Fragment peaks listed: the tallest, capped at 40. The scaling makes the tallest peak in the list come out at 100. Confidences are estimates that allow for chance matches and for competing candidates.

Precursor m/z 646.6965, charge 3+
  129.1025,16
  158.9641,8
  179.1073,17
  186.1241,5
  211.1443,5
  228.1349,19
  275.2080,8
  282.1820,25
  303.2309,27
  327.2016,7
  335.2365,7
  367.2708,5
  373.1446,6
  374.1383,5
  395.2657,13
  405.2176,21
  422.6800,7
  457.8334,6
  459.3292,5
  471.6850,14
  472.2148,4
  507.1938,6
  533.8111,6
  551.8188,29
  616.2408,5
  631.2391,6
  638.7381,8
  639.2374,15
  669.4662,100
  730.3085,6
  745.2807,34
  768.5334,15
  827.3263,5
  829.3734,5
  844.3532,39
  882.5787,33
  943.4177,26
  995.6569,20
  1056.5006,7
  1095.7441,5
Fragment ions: 129.1025 [y1-H2O+] | 211.1443 [int. PL] | 228.1349 [int. IN] | 275.2080 [y2+] | 282.1820 [int. PLA] | 327.2016 [int. VIN] | 335.2365 [y6++] | 374.1383 [int. PEM[Oxidation]] | 395.2657 [int. PLAI] | 459.3292 [y4+] | 616.2408 [b5+] | 631.2391 [int. PEM[Oxidation]QE] | 669.4662 [y6+] | 730.3085 [int. PEM[Oxidation]QEV] | 745.2807 [b6+] | 768.5334 [y7+] | 827.3263 [b7-NH3+] | 844.3532 [b7+] | 882.5787 [y8+] | 943.4177 [b8+] | 995.6569 [y9+] | 1056.5006 [b9+]
Likeliest peptide: NPEM[Oxidation]QEVVINVPLAIKK, probability 90%; or PNEM[Oxidation]QEVVINVPLAIKK, probability 5%
Calculated mass: 1937.0656 Da | Matched intensity: 68% | Backbone bonds with an ion: 9 of 16 | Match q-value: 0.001 | Protein match: Photosystem I reaction center subunit III (psaF, P29256) | Location: 117-133 | Observed mass: 1937.068 Da | Order not fixed by the main ion series: N1-Q5, P12-L13, A14-I15

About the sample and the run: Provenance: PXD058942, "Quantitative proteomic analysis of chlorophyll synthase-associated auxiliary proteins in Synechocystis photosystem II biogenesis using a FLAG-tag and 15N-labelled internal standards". Biological source: Synechocystis sp. PCC 6803. Sample details: strain: FLAG-ChlG/ΔchlG/ΔhliC; genotype: FLAG-tagged ChlG, chlG deletion, hliC knockout; material: thylakoid membranes; treatment: high light (300 µmol photons m-2 s-1); time: 2 h high light; medium: BG11; extract: anti-FLAG pulldown of FLAG-ChlG complexes. Proteolytic enzyme: trypsin. The measurements were made on Q Exactive HF.